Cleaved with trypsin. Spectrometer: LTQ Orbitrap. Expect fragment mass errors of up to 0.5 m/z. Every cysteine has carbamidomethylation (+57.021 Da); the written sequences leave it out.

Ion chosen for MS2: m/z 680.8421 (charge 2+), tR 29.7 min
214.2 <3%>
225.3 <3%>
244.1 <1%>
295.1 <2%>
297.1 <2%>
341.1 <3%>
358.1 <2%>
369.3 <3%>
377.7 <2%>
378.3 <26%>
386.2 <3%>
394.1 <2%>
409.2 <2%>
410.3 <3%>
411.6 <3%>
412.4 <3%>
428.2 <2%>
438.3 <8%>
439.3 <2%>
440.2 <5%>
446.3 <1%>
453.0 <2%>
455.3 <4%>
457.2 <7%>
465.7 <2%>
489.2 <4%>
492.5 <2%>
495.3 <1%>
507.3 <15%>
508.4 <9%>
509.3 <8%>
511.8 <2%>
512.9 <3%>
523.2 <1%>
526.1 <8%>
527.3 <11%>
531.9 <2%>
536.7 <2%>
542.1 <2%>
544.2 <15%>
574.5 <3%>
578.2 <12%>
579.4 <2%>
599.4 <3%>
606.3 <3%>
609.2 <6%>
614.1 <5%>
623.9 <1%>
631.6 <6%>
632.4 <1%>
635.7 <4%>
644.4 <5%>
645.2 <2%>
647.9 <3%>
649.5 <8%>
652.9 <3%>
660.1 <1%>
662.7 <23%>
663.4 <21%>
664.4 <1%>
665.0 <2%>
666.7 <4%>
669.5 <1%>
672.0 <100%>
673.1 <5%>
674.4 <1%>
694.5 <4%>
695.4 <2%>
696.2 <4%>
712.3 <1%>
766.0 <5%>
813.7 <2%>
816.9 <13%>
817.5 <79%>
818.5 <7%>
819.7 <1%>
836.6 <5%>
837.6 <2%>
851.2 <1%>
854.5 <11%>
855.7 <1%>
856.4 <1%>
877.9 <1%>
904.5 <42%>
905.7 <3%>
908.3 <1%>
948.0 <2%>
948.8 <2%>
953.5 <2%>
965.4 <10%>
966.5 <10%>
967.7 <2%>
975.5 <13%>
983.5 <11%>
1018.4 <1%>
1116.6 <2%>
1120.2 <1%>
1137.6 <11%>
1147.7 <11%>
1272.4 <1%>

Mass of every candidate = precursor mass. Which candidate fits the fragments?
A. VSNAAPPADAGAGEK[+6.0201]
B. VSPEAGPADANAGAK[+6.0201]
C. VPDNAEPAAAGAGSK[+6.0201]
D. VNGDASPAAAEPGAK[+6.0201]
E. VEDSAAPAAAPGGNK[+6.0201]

Select D (VNGDASPAAAEPGAK[+6.0201]). Ion types: b and y; matched: 5 for A, 6 for B, 2 for C, 20 for D and 3 for E.

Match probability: 99%
Assigned peaks:
214.2	b2
378.3	y4
386.2	b4
440.2	b5-NH3
457.2	b5
507.3	y5
526.1	b6-H2O
527.3	b6-NH3
544.2	b6
574.5	y13(2+)
578.2	y6
579.4	y6 M+1
649.5	y7
672.0	prec-H2O(2+)
694.5	b8-H2O
817.5	y9
818.5	y9 M+1
836.6	b10-H2O
837.6	b10-H2O M+1
854.5	b10
904.5	y10
905.7	y10 M+1
965.4	b11-H2O
975.5	y11
983.5	b11
1137.6	b13
1147.7	y13